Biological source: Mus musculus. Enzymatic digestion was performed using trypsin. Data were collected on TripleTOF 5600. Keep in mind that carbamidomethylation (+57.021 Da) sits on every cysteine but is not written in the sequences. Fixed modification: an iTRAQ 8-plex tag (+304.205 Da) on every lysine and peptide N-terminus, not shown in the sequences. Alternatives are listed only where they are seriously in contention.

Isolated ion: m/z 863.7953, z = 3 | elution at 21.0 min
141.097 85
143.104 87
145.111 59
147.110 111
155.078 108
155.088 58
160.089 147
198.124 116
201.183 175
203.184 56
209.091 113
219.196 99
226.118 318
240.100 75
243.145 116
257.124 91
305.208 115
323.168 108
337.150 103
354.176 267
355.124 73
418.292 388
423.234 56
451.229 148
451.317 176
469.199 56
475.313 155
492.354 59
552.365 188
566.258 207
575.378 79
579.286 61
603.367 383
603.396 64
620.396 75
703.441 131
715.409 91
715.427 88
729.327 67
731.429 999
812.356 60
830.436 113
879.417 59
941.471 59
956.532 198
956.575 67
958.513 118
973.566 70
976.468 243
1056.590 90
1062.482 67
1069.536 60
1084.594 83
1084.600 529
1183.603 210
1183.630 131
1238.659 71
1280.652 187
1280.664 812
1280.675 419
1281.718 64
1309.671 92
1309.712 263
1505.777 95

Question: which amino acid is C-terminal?
Lysine, K.

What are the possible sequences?
IGQQPQQPGAPPQQDYTK - firm, 99%

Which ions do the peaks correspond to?
QP-CO internal 198.124
QP internal 226.118
QQ internal 257.124
PPQ internal 323.168
QQP internal 354.176
b1 418.292
PQQP internal 451.229
y1 451.317
PQQD internal 469.199
b2 475.313
y2 552.365
PPQQD internal 566.258
a3 575.378
PQQPGA internal 579.286
b3 603.367
a4 703.441
y3 715.427
b4 731.429
y4 830.436
y5-NH3 941.471
b6 956.532
y5 958.513
y6-NH3 1069.536
b7 1084.600
y7 1183.630
b9 1238.659
y8 1280.675
a10 1281.718
b10 1309.712
y11 1505.777

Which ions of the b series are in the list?
b1, b2, b3, b4, b6, b7, b9 and b10.

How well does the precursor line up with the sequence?
m/z (calc) = 863.8009; error = -6.5 ppm.

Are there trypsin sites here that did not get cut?
No, none.